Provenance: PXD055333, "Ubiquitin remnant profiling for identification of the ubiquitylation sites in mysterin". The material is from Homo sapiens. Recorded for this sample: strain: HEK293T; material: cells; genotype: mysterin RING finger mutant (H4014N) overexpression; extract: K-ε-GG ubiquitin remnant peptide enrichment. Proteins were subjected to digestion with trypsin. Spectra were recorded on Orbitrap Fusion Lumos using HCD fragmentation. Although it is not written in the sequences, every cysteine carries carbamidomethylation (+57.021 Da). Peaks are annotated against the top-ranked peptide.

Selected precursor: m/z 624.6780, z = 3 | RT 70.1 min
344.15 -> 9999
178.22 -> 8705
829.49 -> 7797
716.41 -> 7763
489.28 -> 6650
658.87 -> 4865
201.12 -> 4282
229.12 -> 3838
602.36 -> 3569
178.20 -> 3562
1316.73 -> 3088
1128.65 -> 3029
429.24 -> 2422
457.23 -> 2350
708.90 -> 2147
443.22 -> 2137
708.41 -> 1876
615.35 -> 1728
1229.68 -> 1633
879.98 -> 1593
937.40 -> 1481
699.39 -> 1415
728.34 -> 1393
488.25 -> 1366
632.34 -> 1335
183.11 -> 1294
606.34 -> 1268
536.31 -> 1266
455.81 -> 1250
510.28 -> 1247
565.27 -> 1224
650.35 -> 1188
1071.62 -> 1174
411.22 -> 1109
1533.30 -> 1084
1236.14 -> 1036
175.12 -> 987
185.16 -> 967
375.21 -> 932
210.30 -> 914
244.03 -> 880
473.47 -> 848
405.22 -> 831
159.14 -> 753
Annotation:
175.12 → y1 +R
489.28 → y4 +SQV
602.36 → y5 +L
716.41 → y6 +N
829.49 → y7 +L
1071.62 → y8 +K[+114.0429]
536.31 → y8^2
1128.65 → y9 +G
1229.68 → y10 +T
615.35 → y10^2
1316.73 → y11 +S
658.87 → y11^2
708.41 → y12^2 +V
879.98 → y15^2 +DDL
229.12 → b2 +LD
344.15 → b3 +D
457.23 → b4 +L
606.34 → y10-H2O^2
650.35 → y11-NH3^2
201.12 → a2
429.24 → a4
488.25 → internal STGK[+114.0429]
708.90 → y12^2 iso1
ID: LDDLVSTGK[+114.0429]LNLSQVR (0.99)
Modified residues: a diglycine remnant of ubiquitin on K9
Molecular formula: C79H138N24O28
Precursor mass error: +0.5 ppm
Bond coverage: 13 of 15
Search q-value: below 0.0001
Protein's organism: Homo sapiens